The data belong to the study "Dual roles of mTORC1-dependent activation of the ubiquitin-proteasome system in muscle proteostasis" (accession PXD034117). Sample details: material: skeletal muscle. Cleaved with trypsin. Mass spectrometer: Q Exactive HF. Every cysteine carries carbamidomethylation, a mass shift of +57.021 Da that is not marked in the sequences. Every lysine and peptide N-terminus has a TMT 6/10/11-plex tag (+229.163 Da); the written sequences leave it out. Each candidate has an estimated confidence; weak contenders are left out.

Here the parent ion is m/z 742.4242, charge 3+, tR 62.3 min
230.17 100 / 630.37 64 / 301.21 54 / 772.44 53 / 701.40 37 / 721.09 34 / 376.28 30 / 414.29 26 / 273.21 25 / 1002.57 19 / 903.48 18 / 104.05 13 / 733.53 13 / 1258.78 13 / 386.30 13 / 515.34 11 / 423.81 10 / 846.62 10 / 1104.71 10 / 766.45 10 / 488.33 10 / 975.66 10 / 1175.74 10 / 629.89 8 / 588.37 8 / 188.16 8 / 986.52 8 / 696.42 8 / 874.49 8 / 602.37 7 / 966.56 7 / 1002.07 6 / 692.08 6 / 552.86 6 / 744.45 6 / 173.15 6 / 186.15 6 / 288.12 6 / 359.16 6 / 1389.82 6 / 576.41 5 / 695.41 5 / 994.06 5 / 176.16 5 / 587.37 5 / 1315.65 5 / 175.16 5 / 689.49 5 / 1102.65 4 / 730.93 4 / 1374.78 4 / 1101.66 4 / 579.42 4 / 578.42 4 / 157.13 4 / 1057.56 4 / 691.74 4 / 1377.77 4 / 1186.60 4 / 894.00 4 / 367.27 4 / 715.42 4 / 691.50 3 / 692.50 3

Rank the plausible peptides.
AITDAAMM(ox)AEELKK (near certain)

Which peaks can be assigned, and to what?
104.05 -> imm(M), 230.17 -> cleaved tag, 273.21 -> a1, 288.12 -> internal TDA, 301.21 -> b1, 359.16 -> internal TDAA, 367.27 -> y2++, 376.28 -> y1, 386.30 -> a2, 414.29 -> b2, 423.81 -> y3++, 488.33 -> y4++, 515.34 -> b3, 552.86 -> y5++, 588.37 -> y6++, 602.37 -> a4, 630.37 -> b4, 701.40 -> b5, 721.09 -> p-CH4SO+++, 733.53 -> y2, 744.45 -> a6, 772.44 -> b6, 846.62 -> y3, 903.48 -> b7, 975.66 -> y4, 986.52 -> b8-CH4SO, 1057.56 -> b9-CH4SO, 1104.71 -> y5, 1175.74 -> y6, 1186.60 -> b10-CH4SO, 1258.78 -> y7-CH4SO, 1315.65 -> b11-CH4SO, 1389.82 -> y8-CH4SO

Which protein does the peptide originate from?
Myosin-2 (Myh2, G3UW82), residues 1765 to 1778 (shared; other genes: 8).

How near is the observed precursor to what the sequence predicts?
The m/z calculates to 742.4211, so the error is +4.1 ppm.

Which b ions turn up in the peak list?
b1, b2, b3, b4, b5, b6 and b7.